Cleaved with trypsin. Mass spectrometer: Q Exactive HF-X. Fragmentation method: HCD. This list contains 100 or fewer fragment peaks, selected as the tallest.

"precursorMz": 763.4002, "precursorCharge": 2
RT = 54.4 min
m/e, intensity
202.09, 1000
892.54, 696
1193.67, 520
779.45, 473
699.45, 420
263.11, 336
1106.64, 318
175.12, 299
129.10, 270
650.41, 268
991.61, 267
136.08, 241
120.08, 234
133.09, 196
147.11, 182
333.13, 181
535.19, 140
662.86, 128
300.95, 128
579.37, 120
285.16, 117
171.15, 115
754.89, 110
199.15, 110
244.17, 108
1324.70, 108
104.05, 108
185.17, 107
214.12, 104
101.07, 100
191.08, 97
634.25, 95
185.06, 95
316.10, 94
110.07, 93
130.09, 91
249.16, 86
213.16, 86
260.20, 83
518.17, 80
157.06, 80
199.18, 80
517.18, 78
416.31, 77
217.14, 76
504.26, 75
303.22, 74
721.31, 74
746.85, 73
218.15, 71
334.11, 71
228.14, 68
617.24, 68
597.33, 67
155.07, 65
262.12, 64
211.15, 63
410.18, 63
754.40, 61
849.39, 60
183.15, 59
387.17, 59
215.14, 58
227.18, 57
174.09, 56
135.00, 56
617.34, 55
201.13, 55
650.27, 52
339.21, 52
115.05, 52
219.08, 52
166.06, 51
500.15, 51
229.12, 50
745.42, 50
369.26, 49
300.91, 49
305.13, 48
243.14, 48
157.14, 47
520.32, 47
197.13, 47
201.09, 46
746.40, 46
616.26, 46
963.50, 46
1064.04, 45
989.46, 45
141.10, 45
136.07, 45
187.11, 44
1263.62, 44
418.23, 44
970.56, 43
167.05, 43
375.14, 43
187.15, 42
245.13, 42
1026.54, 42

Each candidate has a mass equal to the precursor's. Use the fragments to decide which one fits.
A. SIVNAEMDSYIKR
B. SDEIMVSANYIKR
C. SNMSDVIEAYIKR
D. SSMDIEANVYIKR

Answer C: SNMSDVIEAYIKR.

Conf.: 0.99
Ion assignments: 175.12: y1 | 303.22: y2 | 416.31: y3 | 579.37: y4 | 650.41: y5 | 779.45: y6 | 892.54: y7 | 991.61: y8 | 1106.64: y9 | 1193.67: y10 | 597.33: y10²⁺ | 1324.70: y11 | 662.86: y11²⁺ | 202.09: b2 | 333.13: b3 | 535.19: b5 | 634.25: b6 | 185.06: b2-NH3 | 316.10: b3-NH3 | 517.18: b5-H2O | 518.17: b5-NH3 | 616.26: b6-H2O | 617.24: b6-NH3 | 174.09: a2 | 305.13: a3 | 754.89: prec-NH3²⁺ | 185.17: int. VI-CO | 201.09: int. EA | 213.16: int. VI | 215.14: int. IE-CO | 219.08: int. MS | 243.14: int. IE | 334.11: int. MSD | 104.05: immonium M | 136.08: immonium Y